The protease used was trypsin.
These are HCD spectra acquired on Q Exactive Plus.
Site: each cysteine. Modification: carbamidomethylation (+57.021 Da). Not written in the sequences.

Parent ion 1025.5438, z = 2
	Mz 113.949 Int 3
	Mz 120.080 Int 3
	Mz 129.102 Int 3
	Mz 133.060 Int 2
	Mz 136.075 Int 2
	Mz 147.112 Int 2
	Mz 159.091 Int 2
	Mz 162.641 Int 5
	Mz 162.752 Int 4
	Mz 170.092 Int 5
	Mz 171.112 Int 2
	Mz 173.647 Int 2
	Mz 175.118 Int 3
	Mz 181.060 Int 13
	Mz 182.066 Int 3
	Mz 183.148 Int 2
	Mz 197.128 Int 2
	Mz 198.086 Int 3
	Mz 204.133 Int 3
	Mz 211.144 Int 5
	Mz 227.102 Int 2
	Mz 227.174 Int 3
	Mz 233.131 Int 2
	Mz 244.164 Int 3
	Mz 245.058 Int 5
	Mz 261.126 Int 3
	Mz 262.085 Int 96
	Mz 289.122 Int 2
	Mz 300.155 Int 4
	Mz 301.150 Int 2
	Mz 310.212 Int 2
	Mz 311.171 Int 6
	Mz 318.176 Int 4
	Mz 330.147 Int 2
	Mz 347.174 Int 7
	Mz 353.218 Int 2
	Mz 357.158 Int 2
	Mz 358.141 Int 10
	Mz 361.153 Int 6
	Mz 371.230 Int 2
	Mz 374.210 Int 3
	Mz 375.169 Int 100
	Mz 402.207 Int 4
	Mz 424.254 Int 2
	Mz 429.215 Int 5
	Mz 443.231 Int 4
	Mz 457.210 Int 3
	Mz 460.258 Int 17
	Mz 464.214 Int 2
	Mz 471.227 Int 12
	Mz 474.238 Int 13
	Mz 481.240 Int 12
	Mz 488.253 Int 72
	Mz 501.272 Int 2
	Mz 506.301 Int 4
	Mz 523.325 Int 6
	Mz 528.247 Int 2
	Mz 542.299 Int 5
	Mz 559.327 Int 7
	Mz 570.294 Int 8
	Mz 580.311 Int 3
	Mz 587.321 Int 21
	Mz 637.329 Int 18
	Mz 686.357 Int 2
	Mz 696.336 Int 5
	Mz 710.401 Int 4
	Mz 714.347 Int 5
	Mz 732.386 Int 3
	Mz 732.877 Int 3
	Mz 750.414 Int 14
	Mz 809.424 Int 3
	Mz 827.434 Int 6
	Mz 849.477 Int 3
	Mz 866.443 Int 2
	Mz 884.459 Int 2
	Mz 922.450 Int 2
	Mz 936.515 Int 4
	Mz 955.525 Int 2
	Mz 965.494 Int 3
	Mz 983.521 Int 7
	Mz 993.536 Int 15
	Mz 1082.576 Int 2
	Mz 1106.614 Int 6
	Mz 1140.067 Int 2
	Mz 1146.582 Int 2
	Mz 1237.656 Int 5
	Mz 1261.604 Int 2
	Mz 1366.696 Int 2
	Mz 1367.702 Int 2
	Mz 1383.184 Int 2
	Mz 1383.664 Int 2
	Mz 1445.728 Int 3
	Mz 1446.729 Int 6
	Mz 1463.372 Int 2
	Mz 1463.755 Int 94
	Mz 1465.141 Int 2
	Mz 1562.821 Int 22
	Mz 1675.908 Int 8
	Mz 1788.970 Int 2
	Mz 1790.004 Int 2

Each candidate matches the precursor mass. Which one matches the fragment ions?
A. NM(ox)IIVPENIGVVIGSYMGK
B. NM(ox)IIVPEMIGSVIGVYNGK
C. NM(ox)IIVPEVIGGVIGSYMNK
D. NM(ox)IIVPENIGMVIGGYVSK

Pick B, NM(ox)IIVPEMIGSVIGVYNGK. A count of matched b and y ions gives 13 for A, 21 for B, 13 for C and 12 for D.

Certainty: 99%
Fragment assignments: 129.10 is y1-H2O, 136.08 is Y immonium, 147.11 is y1, 171.11 is int(IG), 197.13 is int(VP), 198.09 is b2-CH4SO, 204.13 is y2, 227.10 is int(PE), 227.17 is int(II), 233.13 is int(M(ox)I-CO), 245.06 is b2-NH3, 261.13 is int(M(ox)I), 262.09 is b2, 301.15 is y3-NH3, 310.21 is int(IVP), 311.17 is b3-CH4SO, 318.18 is y3, 347.17 is a3, 357.16 is b3-H2O, 358.14 is b3-NH3, 374.21 is int(M(ox)II), 375.17 is b3, 424.25 is b4-CH4SO, 457.21 is int(VPEM), 460.26 is a4, 464.21 is y4-NH3, 471.23 is b4-NH3, 481.24 is y4, 488.25 is b4, 523.33 is b5-CH4SO, 528.25 is int(PEMIG), 559.33 is a5, 570.29 is b5-NH3, 580.31 is y5, 587.32 is b5, 637.33 is y6, 732.39 is y14^2+, 750.41 is y7, 849.48 is y8, 936.52 is y9, 993.54 is y10, 1106.61 is y11, 1237.66 is y12, 1366.70 is y13, 1367.70 is y13 isotope, 1446.73 is y14-NH3, 1463.76 is y14, 1562.82 is y15, 1675.91 is y16